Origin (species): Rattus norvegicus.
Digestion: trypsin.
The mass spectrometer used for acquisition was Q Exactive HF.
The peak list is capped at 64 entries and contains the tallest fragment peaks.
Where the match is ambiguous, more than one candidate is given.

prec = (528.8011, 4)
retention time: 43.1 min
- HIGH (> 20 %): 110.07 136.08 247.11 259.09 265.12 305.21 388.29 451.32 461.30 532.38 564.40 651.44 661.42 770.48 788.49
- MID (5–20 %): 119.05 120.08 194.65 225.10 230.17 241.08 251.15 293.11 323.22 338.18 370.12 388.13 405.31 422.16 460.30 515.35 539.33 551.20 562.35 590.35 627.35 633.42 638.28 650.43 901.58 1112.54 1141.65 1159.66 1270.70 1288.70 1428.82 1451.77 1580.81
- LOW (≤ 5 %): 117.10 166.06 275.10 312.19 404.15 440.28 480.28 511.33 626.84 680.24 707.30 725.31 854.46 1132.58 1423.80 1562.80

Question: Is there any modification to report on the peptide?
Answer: Yes. Present: a TMTpro tag on K2 and a TMTpro tag on K12.

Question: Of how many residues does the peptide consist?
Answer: Number of residues: 12.

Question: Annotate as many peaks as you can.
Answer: 136.08 Imm-Y; 651.44 y3; 788.49 y4; 110.07 Imm-H; 305.21 whole tag; 451.32 y1; 532.38 b2; 564.40 y2; 661.42 b3; 770.48 y4-H2O; 265.12 internal EY-CO; 259.09 internal EE; 562.35 internal K[+304.2071]E; 1270.70 y8-H2O; 293.11 internal EY; 1288.70 y8; 388.13 internal EEE; 241.08 internal EE-H2O; 633.42 a3; 901.58 y5; 225.10 internal HS; 1159.66 y7; 370.12 internal EEE-H2O; 251.15 internal IH; 1451.77 y9; 422.16 internal EYE; 1580.81 y10; 551.20 internal EYEE; 338.18 internal IHS; 1141.65 y7-H2O; 515.35 b2-NH3; 275.10 internal EY-H2O; 1562.80 y10-H2O; 404.15 internal EYE-H2O; 854.46 internal K[+304.2071]EYE

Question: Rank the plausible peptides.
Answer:
1) VK[+304.2071]EYEEEIHSLK[+304.2071]	99%

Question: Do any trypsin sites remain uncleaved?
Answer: It contains 1, located after K2.

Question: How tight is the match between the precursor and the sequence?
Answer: The calculated m/z is 528.8013, so the error is -0.3 ppm.